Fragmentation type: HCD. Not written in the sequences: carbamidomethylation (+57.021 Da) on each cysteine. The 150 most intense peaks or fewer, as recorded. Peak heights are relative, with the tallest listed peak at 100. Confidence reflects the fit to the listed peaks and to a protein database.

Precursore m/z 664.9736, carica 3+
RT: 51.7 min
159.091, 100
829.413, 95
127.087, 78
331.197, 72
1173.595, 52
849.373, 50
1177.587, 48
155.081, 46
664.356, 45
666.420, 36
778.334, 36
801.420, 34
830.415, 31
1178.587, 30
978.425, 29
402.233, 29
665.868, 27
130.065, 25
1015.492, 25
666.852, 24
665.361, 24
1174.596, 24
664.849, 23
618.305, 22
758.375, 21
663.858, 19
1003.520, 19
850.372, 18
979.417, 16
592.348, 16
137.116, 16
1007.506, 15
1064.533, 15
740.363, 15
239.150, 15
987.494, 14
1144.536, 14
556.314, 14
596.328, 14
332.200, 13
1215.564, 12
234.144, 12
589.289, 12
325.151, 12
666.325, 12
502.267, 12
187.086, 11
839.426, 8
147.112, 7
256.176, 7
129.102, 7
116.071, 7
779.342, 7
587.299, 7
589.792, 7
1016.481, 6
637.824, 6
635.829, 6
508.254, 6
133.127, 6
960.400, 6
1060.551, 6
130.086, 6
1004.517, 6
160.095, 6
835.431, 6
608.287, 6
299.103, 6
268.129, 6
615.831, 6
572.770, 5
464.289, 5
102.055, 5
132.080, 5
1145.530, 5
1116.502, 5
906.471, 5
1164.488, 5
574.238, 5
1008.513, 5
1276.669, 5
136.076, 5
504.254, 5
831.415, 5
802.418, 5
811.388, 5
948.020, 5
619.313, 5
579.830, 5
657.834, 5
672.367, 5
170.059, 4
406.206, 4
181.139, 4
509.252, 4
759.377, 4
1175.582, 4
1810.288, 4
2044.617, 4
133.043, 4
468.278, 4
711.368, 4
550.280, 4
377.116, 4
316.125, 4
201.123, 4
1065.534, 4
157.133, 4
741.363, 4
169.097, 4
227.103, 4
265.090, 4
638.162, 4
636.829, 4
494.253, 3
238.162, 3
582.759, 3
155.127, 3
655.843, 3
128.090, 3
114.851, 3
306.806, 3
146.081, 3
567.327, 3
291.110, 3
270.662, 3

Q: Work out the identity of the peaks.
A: y1 147.112, y2 234.144, y3 331.197, y4 402.233, y6 618.305, y7 778.334, y8 849.373, y9 978.425, y10 1164.488, b2 256.176, b8 758.375, b9 829.413, b10 1015.492, b10 2+ 508.254, b11 1144.536, b11 2+ 572.770, b12 1215.564, b12 2+ 608.287, y1-H2O 129.102, y1-NH3 130.086, y9-H2O 960.400, y10-NH3 2+ 574.238, b2-H2O 238.162, b2-NH3 239.150, b8-H2O 740.363, b9-H2O 2+ 406.206, a9 801.420, a10 987.494, int(AP) 169.097, immonium E 102.055, immonium C(cam) 133.043, immonium W 159.091, immonium W iso1 160.095, y3 iso1 332.200, y6 iso1 619.313, b8-H2O iso1 741.363, b8 iso1 759.377, y7 iso1 779.342, a9 iso1 802.418, b9 iso1 830.415, b9 iso2 831.415, y8 iso1 850.372, b11 iso1 1145.530

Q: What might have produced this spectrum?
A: VRPSSSGSAWEACSEAPSK (99%)

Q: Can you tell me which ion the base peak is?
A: At m/z 159.091: immonium W, corresponding to the immonium ion of tryptophan.

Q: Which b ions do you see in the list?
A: b2, b8, b9, b10, b11 and b12.

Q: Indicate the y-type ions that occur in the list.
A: y1, y2, y3, y4, y6, y7, y8, y9 and y10.